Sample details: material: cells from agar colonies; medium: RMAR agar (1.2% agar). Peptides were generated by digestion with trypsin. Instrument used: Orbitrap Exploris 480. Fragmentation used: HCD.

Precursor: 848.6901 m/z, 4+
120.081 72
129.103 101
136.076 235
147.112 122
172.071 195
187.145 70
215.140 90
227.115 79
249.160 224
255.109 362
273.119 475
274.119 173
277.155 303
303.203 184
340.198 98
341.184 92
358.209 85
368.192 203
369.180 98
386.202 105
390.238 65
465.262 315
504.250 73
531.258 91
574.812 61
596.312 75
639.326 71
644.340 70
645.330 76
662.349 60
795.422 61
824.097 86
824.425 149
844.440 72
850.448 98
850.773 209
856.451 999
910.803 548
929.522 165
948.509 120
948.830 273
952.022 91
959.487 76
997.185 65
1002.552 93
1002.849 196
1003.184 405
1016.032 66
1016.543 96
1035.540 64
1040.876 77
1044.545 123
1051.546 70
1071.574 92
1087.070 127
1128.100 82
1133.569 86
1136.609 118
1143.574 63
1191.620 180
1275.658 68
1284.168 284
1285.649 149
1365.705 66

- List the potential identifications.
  {"GNTLYLYPSQNHTGSLLLEVFDGIQRGDGVK": "near certain"}

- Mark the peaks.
  y24+++	856.451
y25+++	910.803
b3	273.119
y27+++ 13C	1003.184
b3-H2O	255.109
y9++	465.262
internal LY	277.155
y24++	1284.168
immonium Y	136.076
internal LY-CO	249.160
b4-H2O	368.192
y27+++	1002.849
b2	172.071
y3	303.203
y11	1191.620
y9	929.522
y23+++ 13C	824.425
y10	1044.545
y1	147.112
y26+++	948.509
b4	386.202
y1-H2O	129.103
b4-NH3	369.180
y19++	1002.552
y18++	952.022
b5-H2O	531.258
internal TL	215.140
y23+++	824.097
a4	358.209
y21++	1128.100
b6-NH3	645.330
y11++	596.312
immonium F	120.081
precursor-NH3++++	844.440
b6-H2O	644.340
internal TL-CO	187.145
b19++	1051.546
y24-NH3++	1275.658
y25++	1365.705
internal LYL	390.238
b6	662.349

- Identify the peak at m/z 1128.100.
  m/z 1128.100 = y21++; the last 21 residues (NHTGSLLLEVFDGIQRGDGVK), charge 2+.

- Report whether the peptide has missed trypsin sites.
  The missed-cleavage count is 1, with no cut after R26.

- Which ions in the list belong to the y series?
  y1, y3, y9, y10, y11, y18, y19, y21, y23, y24, y25, y26 and y27.

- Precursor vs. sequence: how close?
  Against the calculated m/z of 848.6875, the error is +3.1 ppm.